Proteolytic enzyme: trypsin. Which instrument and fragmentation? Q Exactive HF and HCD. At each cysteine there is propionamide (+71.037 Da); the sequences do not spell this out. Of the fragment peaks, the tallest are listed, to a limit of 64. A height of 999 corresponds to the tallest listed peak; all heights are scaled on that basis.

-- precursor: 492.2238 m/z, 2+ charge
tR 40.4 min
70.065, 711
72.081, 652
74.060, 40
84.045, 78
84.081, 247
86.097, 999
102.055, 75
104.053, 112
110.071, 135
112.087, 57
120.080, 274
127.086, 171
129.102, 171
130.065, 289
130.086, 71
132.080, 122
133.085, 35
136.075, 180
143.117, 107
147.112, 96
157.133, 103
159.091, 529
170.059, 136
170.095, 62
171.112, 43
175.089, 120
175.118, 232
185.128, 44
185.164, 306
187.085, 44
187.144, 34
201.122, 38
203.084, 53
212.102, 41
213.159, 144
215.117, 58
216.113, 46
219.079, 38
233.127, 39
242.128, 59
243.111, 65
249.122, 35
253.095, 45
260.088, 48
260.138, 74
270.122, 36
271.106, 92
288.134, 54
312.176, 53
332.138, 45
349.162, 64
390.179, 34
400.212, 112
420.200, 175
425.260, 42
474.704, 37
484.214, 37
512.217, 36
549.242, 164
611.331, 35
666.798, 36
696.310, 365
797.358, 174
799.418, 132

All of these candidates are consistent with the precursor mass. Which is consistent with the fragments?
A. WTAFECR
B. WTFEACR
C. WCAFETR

The answer is B.

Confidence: almost certain, 99%
Fragment assignments: 159.091 -> immonium W; 696.310 -> y5; 120.080 -> immonium F; 175.118 -> y1; 420.200 -> y3; 797.358 -> y6; 549.242 -> y4; 84.045 -> immonium E-H2O; 102.055 -> immonium E; 260.138 -> a2; 349.162 -> y2; 112.087 -> immonium R-NH3; 288.134 -> b2; 332.138 -> y2-NH3; 74.060 -> immonium T; 270.122 -> b2-H2O; 390.179 -> y6-H2O++